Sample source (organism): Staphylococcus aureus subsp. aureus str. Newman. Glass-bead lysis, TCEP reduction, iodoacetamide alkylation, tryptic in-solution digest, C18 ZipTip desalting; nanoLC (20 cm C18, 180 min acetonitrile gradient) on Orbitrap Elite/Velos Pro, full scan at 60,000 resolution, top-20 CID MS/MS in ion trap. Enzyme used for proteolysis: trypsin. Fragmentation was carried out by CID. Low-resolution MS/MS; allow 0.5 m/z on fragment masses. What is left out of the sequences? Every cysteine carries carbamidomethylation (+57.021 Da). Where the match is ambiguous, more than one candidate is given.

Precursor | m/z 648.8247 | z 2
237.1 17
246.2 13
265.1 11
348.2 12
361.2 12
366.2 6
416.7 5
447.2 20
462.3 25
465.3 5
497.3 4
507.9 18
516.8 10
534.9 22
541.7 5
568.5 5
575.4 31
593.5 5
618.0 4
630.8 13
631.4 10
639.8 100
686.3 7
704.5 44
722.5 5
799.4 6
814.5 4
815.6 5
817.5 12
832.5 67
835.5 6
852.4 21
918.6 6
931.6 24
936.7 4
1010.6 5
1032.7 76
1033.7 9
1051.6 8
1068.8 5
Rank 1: TYTVQELTDAR
Reliability: 0.99
Other candidates: n/a
Molecular formula: C55H89N15O21
Matched intensity: 85%
Bonds covered: 8 of 10
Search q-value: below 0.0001
Species: Staphylococcus aureus
Peak labels:
237.1 → a2
246.2 → y2
265.1 → b2
348.2 → b3-H2O
361.2 → y3
366.2 → b3
416.7 → y7²⁺
447.2 → b4-H2O
462.3 → y4
465.3 → b4
507.9 → y9-H2O²⁺
516.8 → y9²⁺
575.4 → y5
593.5 → b5
639.8 → precursor-H2O²⁺
686.3 → y6-H2O
704.5 → y6
722.5 → b6
814.5 → y7-H2O
815.6 → y7-NH3
817.5 → b7-H2O
832.5 → y7
835.5 → b7
918.6 → b8-H2O
931.6 → y8
936.7 → b8
1032.7 → y9
1033.7 → y9 M+1
1051.6 → b9